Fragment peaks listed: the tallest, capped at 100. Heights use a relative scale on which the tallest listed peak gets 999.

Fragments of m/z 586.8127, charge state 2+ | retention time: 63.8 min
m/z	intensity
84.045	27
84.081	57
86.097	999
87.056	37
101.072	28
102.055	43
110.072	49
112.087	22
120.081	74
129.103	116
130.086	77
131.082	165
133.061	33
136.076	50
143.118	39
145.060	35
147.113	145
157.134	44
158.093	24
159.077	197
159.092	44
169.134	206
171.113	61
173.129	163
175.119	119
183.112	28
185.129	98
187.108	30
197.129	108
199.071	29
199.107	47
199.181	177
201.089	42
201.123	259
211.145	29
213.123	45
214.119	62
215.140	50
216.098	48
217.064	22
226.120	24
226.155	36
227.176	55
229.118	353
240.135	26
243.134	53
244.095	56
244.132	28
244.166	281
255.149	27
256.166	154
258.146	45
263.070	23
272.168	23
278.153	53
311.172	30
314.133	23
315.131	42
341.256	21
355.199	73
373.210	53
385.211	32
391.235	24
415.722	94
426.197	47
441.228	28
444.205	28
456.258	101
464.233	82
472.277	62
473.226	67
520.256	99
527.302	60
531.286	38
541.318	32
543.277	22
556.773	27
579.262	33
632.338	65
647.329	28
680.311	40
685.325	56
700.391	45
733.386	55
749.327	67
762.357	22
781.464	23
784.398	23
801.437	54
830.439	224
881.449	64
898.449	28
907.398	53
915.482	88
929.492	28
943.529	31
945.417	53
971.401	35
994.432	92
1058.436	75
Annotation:
147.113,y1 +K
244.166,y2 +P
373.210,y3 +E
472.277,y4 +V
700.391,y6 +LD
801.437,y7 +T
915.482,y8 +N
159.077,b2 +SA
258.146,b3 +V
129.103,y1-H2O
130.086,y1-NH3
226.155,y2-H2O
355.199,y3-H2O
898.449,y8-NH3
240.135,b3-H2O
131.082,a2
84.045,immonium E-H2O
84.081,immonium K-NH3
86.097,immonium L/I
87.056,immonium N
102.055,immonium E
First choice: SAVNTLDVEPK
Posterior probability: 0.99
Modified residues: none | Elemental formula: C50H85N13O19 | Calculated monoisotopic mass: 1171.6085 Da | Matched intensity: 35% | Taxon: Caenorhabditis elegans
Probably mixed in: ISGSM[Oxidation]TDWMK, charge 2, m/z 586.26; its peaks: b2 201.123, y2 278.153, y3 464.233, y4 579.262, y5 680.311, y8 971.401, y9 1058.436

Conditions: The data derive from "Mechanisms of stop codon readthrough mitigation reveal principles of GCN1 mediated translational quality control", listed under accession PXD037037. The study covers Caenorhabditis elegans and Homo sapiens. Protein cleavage by trypsin. Spectra from Q Exactive HF, fragmentation method HCD.